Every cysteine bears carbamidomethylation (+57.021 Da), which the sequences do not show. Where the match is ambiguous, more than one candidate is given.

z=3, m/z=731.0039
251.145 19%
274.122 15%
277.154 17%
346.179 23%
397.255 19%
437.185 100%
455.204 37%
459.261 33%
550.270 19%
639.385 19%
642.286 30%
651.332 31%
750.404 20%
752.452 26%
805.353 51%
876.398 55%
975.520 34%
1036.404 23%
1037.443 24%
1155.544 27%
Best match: HLEDFYACCDQIEIHLK - good, 90%
PTMs: only the fixed ones | Chemical formula: C96H143N25O30S2 | Error: +1.1 ppm | Intensity explained: 36% | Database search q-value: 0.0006 | Observed mass: 2189.990 Da | Residues the ladder does not order: H1-F5, C9-Q11, E13-I14, H15-K17
Fragment ions: 397.255 -> y3, 639.385 -> y5, 642.286 -> b5, 752.452 -> y6, 805.353 -> b6, 876.398 -> b7, 1036.404 -> b8

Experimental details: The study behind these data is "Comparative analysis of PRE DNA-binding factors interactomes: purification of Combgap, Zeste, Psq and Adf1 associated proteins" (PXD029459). Derived from Drosophila melanogaster. Sample conditions: strain: S2 cells; material: nuclear extract; extract: immunoprecipitation eluate. Digested with trypsin. The data come from Orbitrap Fusion Lumos.